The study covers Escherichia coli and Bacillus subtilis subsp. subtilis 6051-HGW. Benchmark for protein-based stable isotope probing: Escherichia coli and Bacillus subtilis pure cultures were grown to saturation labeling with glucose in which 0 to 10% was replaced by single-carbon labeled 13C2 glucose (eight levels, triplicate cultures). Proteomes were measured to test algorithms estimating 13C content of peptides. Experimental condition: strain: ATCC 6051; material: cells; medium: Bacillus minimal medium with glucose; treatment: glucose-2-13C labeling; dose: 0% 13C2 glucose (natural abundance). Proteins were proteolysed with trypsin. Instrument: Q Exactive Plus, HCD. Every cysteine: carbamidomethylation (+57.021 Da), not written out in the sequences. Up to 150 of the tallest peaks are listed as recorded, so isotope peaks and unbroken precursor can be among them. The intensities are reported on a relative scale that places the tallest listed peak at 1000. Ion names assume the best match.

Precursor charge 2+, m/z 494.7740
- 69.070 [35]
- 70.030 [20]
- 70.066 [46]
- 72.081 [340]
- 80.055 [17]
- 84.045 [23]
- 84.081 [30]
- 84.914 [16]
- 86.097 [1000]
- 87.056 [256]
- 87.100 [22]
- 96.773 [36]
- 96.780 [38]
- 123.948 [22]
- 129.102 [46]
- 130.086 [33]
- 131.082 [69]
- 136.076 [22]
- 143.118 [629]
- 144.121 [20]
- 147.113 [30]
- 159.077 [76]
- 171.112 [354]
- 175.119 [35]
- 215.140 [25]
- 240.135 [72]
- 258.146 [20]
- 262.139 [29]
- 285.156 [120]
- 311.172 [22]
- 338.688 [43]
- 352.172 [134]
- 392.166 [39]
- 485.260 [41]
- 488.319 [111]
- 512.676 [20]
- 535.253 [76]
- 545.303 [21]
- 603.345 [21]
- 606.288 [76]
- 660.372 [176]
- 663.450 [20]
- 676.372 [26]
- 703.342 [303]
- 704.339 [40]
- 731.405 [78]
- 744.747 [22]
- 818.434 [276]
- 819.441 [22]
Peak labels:
m/z 175.119: y1
m/z 488.319: y4
m/z 603.345: y5
m/z 660.372: y6
m/z 731.405: y7
m/z 818.434: y8
m/z 171.112: b2
m/z 258.146: b3
m/z 240.135: b3-H2O
m/z 311.172: b4-H2O
m/z 143.118: a2
m/z 131.082: internal SA-CO
m/z 159.077: internal SA
m/z 215.140: internal LT
m/z 72.081: Imm-V
m/z 86.097: Imm-L/I
m/z 87.100: Imm-L/I 13C
m/z 144.121: a2 13C
m/z 819.441: y8 13C
Plausible peptides:
- AVSAGDLTVR, 99%
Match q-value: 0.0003; Species: Bacillus subtilis; Order not shown by the fragments: A1-V2, L7-V9
Another precursor seems to contribute: IGNPASWDK, 2+, precursor 494.25. Ions: y1 147.113, y2 262.139, b3 285.156, y4 535.253, y5 606.288, y6 703.342